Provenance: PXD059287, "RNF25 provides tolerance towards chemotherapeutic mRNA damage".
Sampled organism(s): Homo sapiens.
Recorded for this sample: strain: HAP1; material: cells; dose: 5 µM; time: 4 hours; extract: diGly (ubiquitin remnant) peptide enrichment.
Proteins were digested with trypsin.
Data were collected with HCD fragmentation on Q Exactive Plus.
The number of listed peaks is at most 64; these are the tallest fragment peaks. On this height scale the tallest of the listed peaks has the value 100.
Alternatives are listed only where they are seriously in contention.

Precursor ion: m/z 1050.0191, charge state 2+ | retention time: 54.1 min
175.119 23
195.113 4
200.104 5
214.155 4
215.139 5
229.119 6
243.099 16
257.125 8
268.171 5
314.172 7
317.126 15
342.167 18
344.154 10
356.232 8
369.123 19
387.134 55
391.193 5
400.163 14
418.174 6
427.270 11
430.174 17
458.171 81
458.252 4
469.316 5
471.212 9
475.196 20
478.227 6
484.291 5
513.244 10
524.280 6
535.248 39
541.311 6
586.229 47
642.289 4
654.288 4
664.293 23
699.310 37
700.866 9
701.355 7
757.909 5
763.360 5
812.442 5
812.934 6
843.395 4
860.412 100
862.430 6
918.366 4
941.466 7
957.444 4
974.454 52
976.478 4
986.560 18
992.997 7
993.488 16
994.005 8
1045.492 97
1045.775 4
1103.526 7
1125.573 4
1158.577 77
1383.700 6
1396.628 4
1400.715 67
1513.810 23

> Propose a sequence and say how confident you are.
(pyro)-QMSGAQIK(gg)IANPVEGSTDR
Chance of being right: 99%
Lower-ranked matches: nothing close

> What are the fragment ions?
- y8, 860.412
- y10, 1045.492
- b5, 458.171
- y11, 1158.577
- y12, 1400.715
- b4, 387.134
- y9, 974.454
- b6, 586.229
- y5, 535.248
- b7, 699.310
- y1, 175.119
- y13, 1513.810
- y6, 664.293
- b4-H2O, 369.123
- a5, 430.174
- int(K(gg)IA), 427.270
- y12²⁺, 700.866
- int(GAQ), 257.125
- int(IK(gg)), 356.232
- int(K(gg)IAN), 541.311
- y12-NH3, 1383.700
- int(VE), 229.119
- y4, 478.227
- int(QIK(gg)), 484.291
- int(IK(gg)I), 469.316
- int(AQ), 200.104
- y3, 391.193
- y7, 763.360
- b10, 1125.573

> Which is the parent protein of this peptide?
Poly(rC)-binding protein 2 (PCBP2, Q15366), residues 315 to 333.

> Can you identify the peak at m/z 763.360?
The peak at m/z 763.360 is assigned to y7, which represents the last 7 residues (VEGSTDR), charge 1+.